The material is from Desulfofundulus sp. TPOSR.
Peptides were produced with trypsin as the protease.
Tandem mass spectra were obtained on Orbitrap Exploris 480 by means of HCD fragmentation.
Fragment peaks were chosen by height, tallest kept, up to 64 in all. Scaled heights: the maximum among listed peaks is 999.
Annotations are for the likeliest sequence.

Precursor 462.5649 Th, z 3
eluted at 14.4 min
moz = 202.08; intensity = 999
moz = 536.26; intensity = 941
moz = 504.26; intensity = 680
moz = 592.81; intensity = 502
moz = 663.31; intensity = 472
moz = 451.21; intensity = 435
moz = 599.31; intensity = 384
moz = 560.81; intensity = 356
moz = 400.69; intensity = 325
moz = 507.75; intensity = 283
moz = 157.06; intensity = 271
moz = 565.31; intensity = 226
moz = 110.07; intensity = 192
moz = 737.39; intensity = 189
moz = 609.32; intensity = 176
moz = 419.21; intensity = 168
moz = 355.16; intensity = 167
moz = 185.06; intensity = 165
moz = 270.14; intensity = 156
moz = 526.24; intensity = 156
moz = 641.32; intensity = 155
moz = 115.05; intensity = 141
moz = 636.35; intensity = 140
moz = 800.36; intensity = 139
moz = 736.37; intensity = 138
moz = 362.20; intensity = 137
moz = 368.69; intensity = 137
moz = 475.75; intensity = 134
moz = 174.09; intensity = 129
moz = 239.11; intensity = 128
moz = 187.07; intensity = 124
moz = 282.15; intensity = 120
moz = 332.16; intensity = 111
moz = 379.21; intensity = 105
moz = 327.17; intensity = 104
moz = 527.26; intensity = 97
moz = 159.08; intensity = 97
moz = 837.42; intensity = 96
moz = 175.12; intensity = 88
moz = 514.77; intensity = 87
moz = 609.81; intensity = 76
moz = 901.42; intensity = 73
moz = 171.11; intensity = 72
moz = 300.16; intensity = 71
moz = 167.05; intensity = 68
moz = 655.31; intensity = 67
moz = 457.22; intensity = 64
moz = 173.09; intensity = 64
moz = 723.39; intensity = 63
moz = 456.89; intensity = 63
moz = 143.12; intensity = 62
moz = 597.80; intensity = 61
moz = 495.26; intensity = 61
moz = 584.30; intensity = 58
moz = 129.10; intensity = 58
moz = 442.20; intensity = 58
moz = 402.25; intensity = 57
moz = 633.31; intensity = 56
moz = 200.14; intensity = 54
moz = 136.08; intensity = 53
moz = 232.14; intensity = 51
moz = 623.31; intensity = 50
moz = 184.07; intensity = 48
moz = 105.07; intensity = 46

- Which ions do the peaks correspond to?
  175.12  y1
232.14  y2
379.21  y3
526.24  y4
663.31  y5
332.16  y5++
800.36  y6
400.69  y6++
901.42  y7
451.21  y7++
507.75  y8++
536.26  y9++
592.81  y10++
202.08  b2
599.31  y5-CH4SO
300.16  y5-CH4SO++
736.37  y6-CH4SO
368.69  y6-CH4SO++
837.42  y7-CH4SO
419.21  y7-CH4SO++
442.20  y7-H2O++
475.75  y8-CH4SO++
504.26  y9-CH4SO++
527.26  y9-H2O++
560.81  y10-CH4SO++
641.32  y11-NH3++
184.07  b2-H2O
185.06  b2-NH3
355.16  b4-NH3
174.09  a2
456.89  prec-NH3+++
143.12  int. LG-CO
171.11  int. LG
239.11  int. TH
110.07  H immonium

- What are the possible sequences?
  SNLGLTHHM[+15.9949]FGR
Confidence in the match: 0.99

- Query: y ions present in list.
  y1, y2, y3, y4, y5, y6, y7, y8, y9 and y10.